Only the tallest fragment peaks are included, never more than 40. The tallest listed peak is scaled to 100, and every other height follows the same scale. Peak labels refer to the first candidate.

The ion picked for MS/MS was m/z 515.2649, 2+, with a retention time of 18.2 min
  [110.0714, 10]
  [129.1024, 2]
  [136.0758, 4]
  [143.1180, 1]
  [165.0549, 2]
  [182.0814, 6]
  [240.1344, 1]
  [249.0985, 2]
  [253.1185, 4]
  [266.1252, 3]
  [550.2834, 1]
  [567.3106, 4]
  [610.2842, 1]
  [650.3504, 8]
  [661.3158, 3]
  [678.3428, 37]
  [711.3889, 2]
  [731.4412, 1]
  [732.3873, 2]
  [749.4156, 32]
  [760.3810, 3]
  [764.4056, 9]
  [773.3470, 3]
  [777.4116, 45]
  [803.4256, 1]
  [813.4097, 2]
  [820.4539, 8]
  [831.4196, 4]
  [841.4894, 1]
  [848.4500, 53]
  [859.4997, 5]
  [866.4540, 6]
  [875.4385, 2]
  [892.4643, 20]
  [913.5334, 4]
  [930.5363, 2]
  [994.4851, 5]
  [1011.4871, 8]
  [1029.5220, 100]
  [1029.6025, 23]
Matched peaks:
182.08 → y1
253.12 → y2
764.41 → y6
892.46 → y7
266.13 → b2
550.28 → b4
678.34 → b5
777.41 → b6
848.45 → b7
875.44 → y7-NH3
249.10 → b2-NH3
661.32 → b5-NH3
760.38 → b6-NH3
831.42 → b7-NH3
650.35 → a5
749.42 → a6
820.45 → a7
1029.52 → parent
110.07 → imm H
136.08 → imm Y
Putative peptide: HQRQQVAY
Reliability: 99%
Alternatives: none found
Theoretical neutral mass: 1028.5152 Da
Mass error: +0.1 ppm
Intensity explained: 82%
Bond coverage: 6 of 7
Species: Homo sapiens
Measured neutral mass: 1028.515 Da
Order not shown by the fragments: R3-Q4

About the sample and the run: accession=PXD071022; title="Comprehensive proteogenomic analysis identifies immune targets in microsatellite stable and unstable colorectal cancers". Organism: Homo sapiens. Sample details: material: primary tumor tissue (colon); clinical group: colorectal adenocarcinoma; extract: HLA class I peptides (W6/32 immunoprecipitation). These peptides were analyzed without prior protease digestion. MS instrument: Orbitrap Ascend.